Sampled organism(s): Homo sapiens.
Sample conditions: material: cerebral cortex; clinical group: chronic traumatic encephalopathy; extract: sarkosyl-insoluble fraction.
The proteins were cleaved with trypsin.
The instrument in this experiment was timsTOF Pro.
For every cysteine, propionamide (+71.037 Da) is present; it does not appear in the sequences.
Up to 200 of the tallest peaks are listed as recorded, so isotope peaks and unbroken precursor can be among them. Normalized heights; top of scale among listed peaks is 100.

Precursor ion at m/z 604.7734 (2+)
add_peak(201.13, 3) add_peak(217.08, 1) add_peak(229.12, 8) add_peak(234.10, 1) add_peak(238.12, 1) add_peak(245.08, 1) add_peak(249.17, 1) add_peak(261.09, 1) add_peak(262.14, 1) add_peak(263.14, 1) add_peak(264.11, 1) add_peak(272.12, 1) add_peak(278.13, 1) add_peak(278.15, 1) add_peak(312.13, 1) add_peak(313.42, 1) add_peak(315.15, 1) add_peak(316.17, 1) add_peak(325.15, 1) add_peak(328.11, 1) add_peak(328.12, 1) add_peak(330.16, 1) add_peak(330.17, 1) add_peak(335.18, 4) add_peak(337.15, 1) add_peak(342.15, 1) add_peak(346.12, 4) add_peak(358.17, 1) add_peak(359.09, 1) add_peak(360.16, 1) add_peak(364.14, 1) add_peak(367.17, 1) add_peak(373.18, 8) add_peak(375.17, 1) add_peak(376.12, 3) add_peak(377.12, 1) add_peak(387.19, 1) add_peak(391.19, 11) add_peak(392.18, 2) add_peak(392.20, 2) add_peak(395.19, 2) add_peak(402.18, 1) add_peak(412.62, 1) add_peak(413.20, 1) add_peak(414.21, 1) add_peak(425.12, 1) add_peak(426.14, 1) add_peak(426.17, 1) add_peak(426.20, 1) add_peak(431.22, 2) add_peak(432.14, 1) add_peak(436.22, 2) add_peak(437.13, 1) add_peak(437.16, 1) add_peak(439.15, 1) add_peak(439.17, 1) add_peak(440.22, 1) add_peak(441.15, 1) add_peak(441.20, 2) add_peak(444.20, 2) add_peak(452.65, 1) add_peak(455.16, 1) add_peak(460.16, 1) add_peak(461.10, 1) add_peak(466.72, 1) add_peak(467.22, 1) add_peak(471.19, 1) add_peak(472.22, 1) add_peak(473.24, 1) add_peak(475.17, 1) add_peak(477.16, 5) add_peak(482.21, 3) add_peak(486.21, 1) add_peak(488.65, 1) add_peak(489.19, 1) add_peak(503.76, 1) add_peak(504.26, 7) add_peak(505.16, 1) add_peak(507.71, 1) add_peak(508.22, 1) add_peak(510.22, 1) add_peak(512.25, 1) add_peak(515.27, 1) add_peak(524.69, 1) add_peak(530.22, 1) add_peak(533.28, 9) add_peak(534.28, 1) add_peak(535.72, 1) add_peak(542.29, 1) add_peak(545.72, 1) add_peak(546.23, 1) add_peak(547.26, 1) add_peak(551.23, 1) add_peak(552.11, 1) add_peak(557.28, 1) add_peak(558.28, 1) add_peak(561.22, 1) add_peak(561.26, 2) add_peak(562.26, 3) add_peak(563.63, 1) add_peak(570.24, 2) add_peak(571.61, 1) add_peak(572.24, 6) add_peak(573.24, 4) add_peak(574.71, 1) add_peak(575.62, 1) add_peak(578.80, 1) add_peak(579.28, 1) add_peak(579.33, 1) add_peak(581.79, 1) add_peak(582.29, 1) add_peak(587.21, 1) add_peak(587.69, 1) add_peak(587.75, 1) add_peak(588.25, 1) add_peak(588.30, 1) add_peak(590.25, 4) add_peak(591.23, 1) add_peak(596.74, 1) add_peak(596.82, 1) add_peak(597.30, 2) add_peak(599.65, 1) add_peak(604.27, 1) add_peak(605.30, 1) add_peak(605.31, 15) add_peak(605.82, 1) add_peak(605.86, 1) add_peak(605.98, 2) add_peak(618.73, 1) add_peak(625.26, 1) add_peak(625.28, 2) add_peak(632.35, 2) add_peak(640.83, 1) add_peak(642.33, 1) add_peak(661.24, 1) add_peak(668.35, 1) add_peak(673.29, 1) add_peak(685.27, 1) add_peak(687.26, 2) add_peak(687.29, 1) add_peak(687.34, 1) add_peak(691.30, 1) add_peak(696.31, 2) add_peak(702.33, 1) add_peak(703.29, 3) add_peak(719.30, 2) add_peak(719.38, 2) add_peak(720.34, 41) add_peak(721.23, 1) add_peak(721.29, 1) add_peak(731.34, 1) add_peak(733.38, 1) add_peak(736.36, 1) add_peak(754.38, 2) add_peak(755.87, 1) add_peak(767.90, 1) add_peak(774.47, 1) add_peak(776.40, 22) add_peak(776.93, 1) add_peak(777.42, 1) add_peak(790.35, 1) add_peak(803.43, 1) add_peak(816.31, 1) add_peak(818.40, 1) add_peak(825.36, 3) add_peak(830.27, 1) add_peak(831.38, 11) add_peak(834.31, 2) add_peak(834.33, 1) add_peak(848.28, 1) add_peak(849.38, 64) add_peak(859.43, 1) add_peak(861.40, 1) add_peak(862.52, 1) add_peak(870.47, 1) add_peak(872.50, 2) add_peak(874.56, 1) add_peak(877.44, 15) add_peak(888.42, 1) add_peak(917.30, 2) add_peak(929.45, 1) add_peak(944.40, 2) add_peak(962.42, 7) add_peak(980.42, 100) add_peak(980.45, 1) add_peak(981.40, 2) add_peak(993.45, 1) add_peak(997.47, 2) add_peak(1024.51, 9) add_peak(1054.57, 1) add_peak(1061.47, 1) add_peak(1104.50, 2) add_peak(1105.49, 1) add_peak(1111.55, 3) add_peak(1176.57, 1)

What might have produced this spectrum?
DIMEDTIEDK (95%)

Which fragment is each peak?
ion	m/z
y8	980.42
y7	849.38
y6	720.34
y3	391.19
y7-H2O	831.38
y3-H2O	373.18
b2	229.12
y4	504.26
y8-H2O	962.42
internal MEDT	477.16
internal EDT	346.12
a2	201.13
y8-NH3++	482.21
internal MED	376.12
b6-H2O	687.26
y9++	547.26
b4	489.19
internal MED iso1	377.12
y2	262.14
b3	360.16
internal ED	245.08
y6-H2O	702.33
internal ME	261.09
b4-H2O	471.19
y5-NH3	588.30
b3-H2O	342.15

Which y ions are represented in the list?
y2, y3, y4, y6, y7, y8 and y9.

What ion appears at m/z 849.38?
The signal at m/z 849.38 is annotated y7: the last 7 residues (EDTIEDK), charge 1+.

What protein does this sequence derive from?
Syntaxin-binding protein 1 (STXBP1, P61764), residues 484 to 493.

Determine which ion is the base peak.
m/z 980.42 corresponds to y8, i.e. the last 8 residues (MEDTIEDK), charge 1+.